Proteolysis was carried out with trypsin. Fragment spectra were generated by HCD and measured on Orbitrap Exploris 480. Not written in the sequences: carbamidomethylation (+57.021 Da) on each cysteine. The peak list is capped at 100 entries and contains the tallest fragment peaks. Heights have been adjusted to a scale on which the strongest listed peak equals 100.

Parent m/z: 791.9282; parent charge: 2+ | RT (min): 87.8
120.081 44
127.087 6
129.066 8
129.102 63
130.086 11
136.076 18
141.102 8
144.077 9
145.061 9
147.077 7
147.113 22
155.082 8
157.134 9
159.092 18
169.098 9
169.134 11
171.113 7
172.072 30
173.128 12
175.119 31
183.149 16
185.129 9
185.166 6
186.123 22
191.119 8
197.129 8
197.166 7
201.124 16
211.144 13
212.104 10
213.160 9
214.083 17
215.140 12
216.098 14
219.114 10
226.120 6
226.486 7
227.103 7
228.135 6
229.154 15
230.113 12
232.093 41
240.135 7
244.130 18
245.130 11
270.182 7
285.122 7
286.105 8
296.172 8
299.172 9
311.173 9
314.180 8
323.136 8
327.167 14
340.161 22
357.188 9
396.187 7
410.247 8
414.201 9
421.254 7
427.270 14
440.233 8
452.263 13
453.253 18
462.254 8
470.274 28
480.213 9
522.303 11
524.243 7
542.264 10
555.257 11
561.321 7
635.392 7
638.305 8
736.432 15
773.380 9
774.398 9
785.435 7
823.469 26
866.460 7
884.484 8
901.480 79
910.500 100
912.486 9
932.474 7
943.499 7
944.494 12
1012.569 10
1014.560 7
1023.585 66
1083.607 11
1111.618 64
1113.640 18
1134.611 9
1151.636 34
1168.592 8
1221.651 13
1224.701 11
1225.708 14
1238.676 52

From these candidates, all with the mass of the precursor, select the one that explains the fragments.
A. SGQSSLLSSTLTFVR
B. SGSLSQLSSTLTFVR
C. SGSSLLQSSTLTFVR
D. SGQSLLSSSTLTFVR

The answer is SGSLSQLSSTLTFVR, option B.

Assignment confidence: 0.99
Peak annotations: [(910.500, "y8"), (1023.585, "y9"), (1238.676, "y11"), (120.081, "imm. F"), (232.093, "b3"), (1151.636, "y10"), (175.119, "y1"), (823.469, "y7"), (214.083, "b3-H2O"), (736.432, "y6"), (327.167, "b4-H2O"), (1221.651, "y11-NH3"), (522.303, "y4"), (145.061, "b2"), (414.201, "b5-H2O"), (1134.611, "y10-NH3"), (421.254, "y3"), (635.392, "y5")]